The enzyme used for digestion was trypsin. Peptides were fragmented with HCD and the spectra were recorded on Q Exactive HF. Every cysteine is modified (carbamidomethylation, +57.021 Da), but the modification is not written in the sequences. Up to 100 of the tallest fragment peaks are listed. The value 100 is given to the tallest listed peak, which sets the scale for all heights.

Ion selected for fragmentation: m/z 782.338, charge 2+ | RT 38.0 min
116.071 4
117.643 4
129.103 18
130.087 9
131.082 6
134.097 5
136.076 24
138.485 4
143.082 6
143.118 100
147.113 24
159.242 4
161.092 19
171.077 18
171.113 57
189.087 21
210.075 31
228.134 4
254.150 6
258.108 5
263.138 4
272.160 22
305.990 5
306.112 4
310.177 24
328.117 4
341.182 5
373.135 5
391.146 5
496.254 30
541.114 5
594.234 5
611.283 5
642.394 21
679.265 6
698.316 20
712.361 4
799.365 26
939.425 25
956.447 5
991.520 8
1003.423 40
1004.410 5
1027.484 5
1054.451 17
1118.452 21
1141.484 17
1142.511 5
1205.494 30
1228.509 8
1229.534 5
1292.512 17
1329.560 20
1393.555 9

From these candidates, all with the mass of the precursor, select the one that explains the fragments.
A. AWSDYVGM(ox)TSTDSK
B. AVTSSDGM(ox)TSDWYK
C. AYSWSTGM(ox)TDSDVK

AVTSSDGM(ox)TSDWYK (B). How many b and y ions does each candidate match? 1 for A, 12 for B and 2 for C.

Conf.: 99%
Assignments:
129.103  y1-H2O
130.087  y1-NH3
136.076  imm Y
143.118  a2
147.113  y1
161.092  internal-TS-CO
171.077  internal-TS-H2O
171.113  b2
189.087  internal-TS
254.150  b3-H2O
272.160  b3
306.112  internal-GM(ox)T
310.177  y2
341.182  b4-H2O
391.146  internal-TSSD
496.254  y3
594.234  y10-H2O++
611.283  y4
698.316  y5
799.365  y6
939.425  y8-CH4SO
1003.423  y8
1054.451  y9-CH4SO
1118.452  y9
1141.484  y10-CH4SO
1228.509  y11-CH4SO
1292.512  y11
1329.560  y12-CH4SO
1393.555  y12